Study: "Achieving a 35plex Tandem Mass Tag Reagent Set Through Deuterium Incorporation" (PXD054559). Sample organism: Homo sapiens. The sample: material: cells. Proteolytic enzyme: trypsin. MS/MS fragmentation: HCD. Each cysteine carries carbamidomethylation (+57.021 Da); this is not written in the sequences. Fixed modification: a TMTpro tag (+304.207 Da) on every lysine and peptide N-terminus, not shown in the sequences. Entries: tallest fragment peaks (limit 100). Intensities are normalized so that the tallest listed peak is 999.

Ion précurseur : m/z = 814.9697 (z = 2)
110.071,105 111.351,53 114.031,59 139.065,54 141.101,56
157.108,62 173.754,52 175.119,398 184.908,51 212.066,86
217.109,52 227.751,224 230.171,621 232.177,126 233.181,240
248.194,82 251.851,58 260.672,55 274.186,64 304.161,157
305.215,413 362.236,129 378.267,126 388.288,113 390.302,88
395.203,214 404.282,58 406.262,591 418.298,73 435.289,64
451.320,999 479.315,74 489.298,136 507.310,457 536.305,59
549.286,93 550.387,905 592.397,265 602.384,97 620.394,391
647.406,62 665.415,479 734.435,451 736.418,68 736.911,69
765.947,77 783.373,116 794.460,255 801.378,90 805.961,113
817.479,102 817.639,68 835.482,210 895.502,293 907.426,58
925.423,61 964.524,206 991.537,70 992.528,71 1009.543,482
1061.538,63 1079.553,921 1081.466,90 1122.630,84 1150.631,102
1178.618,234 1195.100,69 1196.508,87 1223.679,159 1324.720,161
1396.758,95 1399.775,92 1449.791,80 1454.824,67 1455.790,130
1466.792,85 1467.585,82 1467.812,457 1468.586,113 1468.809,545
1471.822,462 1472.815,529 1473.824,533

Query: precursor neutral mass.
(m/z − 1.00728) × 2 = 1627.925 Da.

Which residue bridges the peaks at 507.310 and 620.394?
They sit 113.084 apart, and that matches leucine or isoleucine (L/I) (residue mass 113.084).

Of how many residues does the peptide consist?
9 residues long.

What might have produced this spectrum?
1. TTINTEDVK: firm, 99%

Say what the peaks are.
{"y1 +K": 451.320, "y2 +V": 550.387, "y3 +D": 665.415, "y4 +E": 794.460, "y5 +T": 895.502, "y6 +N": 1009.543, "y7 +I": 1122.630, "y8 +T": 1223.679, "b1 +T": 406.262, "b2 +T": 507.310, "b3 +I": 620.394, "b4 +N": 734.435, "b5 +T": 835.482, "b6 +E": 964.524, "b7 +D": 1079.553, "b8 +V": 1178.618, "y3-H2O": 647.406, "y6-H2O": 991.537, "y6-NH3": 992.528, "b2-H2O": 489.298, "b3-H2O": 602.384, "b5-H2O": 817.479, "b7-H2O": 1061.538, "a1": 378.267, "a2": 479.315, "a3": 592.397, "a8": 1150.631, "prec-H2O^2": 805.961, "cleaved tag": 305.215}

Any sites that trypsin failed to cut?
No missed sites.

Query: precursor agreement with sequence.
By calculation the m/z is 814.9712, which means an error of -1.8 ppm.

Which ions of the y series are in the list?
y1, y2, y3, y4, y5, y6, y7 and y8.